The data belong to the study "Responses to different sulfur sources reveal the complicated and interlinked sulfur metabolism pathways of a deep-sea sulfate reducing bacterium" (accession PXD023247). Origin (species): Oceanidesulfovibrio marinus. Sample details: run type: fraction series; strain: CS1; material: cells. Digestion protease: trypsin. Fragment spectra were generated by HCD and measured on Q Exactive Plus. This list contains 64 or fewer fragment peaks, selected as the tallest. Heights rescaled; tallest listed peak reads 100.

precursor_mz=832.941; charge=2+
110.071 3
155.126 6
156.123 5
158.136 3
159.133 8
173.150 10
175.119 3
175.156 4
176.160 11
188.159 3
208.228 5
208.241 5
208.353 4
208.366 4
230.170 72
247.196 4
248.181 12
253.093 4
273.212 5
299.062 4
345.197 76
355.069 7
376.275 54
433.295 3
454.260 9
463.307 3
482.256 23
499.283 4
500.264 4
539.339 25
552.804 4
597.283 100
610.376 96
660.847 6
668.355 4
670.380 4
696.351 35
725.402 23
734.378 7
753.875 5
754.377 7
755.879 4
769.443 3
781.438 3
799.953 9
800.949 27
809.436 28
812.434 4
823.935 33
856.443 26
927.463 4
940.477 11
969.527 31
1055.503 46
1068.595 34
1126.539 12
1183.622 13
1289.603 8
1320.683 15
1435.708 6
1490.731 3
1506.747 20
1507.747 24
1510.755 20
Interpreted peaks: 376.28: y1, 539.34: y2, 610.38: y3, 725.40: y4, 856.44: y5, 969.53: y6, 1068.60: y7, 1183.62: y8, 1320.68: y9, 660.85: y9^2, 345.20: b1, 482.26: b2, 597.28: b3, 696.35: b4, 809.44: b5, 940.48: b6, 1055.50: b7, 1126.54: b8, 1289.60: b9, 454.26: a2, 668.36: a4, 781.44: a5, 823.94: parent-18^2, 253.09: int(HD), 110.07: Imm-H, 230.17: cleaved tag
Top candidate: (tmt)-DHDVLMDAYK(tmt) [99%]
Calculated monoisotopic mass: 1663.8645 Da
Matched intensity: 75%
Bond coverage: 9 of 9
Order taken from the database: none